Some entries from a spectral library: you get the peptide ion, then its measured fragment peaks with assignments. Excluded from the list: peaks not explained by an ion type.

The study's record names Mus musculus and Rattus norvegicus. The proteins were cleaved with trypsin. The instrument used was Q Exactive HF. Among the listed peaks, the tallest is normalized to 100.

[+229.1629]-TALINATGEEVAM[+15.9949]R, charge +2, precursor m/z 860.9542
112.086 / 1 (imm R-NH3)
158.091 / 4 (y1-NH3)
175.118 / 9 (y1)
230.169 / 17 (whole tag)
288.117 / 1 (internal TGE)
298.102 / 1 (internal GEE-H2O)
303.221 / 2 (a1)
316.111 / 1 (internal GEE)
331.215 / 10 (b1)
374.258 / 5 (a2)
402.252 / 13 (b2)
428.258 / 2 (y4-CH4SO)
487.341 / 2 (a3)
515.337 / 14 (b3)
628.418 / 10 (b4)
742.461 / 5 (b5)
828.955 / 100 (parent-CH4SO++)
844.412 / 2 (y8-CH4SO)
852.444 / 2 (parent-NH3++)
914.552 / 2 (b7)
1029.494 / 2 (y10-CH4SO)
1100.604 / 2 (b9)
1255.654 / 2 (y12-CH4SO)
1326.694 / 2 (y13-CH4SO)
Estimated confidence: very high

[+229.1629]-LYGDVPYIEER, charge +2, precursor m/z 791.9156
136.075 / 31 (imm Y)
158.091 / 10 (y1-NH3)
175.118 / 35 (y1)
230.169 / 100 (whole tag)
287.134 / 4 (y2-NH3)
304.159 / 30 (y2)
315.258 / 20 (a1)
336.116 / 12 (internal YGD)
343.252 / 37 (b1)
374.205 / 4 (internal PYI)
506.315 / 9 (b2)
563.336 / 9 (b3)
678.363 / 87 (b4)
777.430 / 27 (b5)
806.399 / 10 (y6)
905.466 / 44 (y7)
1037.545 / 12 (b7)
1077.515 / 14 (y9)
1150.630 / 5 (b8)
1240.581 / 23 (y10)
1279.674 / 10 (b9)
Estimated confidence: very high

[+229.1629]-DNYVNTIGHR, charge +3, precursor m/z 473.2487
110.071 / 27 (imm H)
112.087 / 5 (imm R-NH3)
136.075 / 92 (imm Y)
158.092 / 13 (y1-NH3)
167.092 / 11 (internal GH-CO)
175.118 / 43 (y1)
185.103 / 2 (y3++)
188.102 / 7 (internal NT-CO)
195.087 / 20 (internal GH)
198.086 / 5 (internal NT-H2O)
216.097 / 3 (internal NT)
230.169 / 27 (whole tag)
295.150 / 3 (y2-NH3)
312.176 / 2 (y2)
345.195 / 65 (b1)
352.171 / 8 (y3-NH3)
369.197 / 44 (y3)
431.243 / 37 (a2)
442.210 / 2 (b2-NH3)
459.238 / 100 (b2)
482.281 / 19 (y4)
583.327 / 18 (y5)
594.306 / 52 (a3)
622.301 / 95 (b3)
679.358 / 11 (y6-H2O)
680.345 / 15 (y6-NH3)
693.374 / 3 (a4)
697.370 / 46 (y6)
721.368 / 27 (b4)
779.413 / 2 (y7-NH3)
835.411 / 10 (b5)
936.454 / 2 (b6)
Estimated confidence: very high